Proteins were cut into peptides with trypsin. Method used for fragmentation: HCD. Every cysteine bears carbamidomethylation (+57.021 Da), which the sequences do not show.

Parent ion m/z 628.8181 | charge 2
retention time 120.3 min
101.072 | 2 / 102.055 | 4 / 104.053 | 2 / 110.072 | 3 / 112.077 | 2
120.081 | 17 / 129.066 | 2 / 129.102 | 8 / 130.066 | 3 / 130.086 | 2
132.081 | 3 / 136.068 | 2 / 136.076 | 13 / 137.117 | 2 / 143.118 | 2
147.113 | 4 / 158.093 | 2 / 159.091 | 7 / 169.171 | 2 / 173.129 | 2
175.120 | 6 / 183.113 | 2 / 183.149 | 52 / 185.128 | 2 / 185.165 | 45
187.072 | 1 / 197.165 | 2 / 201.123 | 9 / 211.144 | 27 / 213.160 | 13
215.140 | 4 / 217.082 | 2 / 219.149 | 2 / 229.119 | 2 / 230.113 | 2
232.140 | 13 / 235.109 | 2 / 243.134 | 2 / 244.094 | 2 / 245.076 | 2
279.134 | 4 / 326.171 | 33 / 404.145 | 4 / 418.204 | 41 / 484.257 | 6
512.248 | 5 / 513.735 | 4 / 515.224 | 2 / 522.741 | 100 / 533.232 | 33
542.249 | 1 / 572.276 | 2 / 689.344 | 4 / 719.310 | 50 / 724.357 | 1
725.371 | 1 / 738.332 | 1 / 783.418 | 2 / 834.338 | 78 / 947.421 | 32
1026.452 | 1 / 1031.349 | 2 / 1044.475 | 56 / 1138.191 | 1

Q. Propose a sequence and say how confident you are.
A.
1) IVPLDWN(+0.98)GEGR - very high, 99%

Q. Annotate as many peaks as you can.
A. 175.120 y(1)+; 232.140 y(2)+; 418.204 y(4)+; 533.232 y(5)+; 719.310 y(6)+; 834.338 y(7)+; 947.421 y(8)+; 1044.475 y(9)+; 522.741 y(9)++; 572.276 y(10)++; 213.160 b(2)+; 158.093 y(1)-NH3+; 515.224 y(5)-H2O+; 513.735 y(9)-H2O++; 185.165 a(2)+; 183.149 PL-CO internal; 187.072 GE internal; 201.123 LD-CO internal; 211.144 PL internal; 229.119 LD internal; 244.094 GEG internal; 326.171 PLD internal; 512.248 PLDW internal; 102.055 imm. E; 159.091 imm. W

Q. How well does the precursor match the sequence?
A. +1.5 ppm, based on a calculated m/z of 628.8171.

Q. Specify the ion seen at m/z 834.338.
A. You are looking at y(7)+ at m/z 834.338, which corresponds to the last 7 residues (DWNGEGR), charge 1+.

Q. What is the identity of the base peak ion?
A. m/z 522.741 = y(9)++; the last 9 residues (PLDWNGEGR), charge 2+.

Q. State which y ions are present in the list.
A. y1, y2, y4, y5, y6, y7, y8, y9 and y10.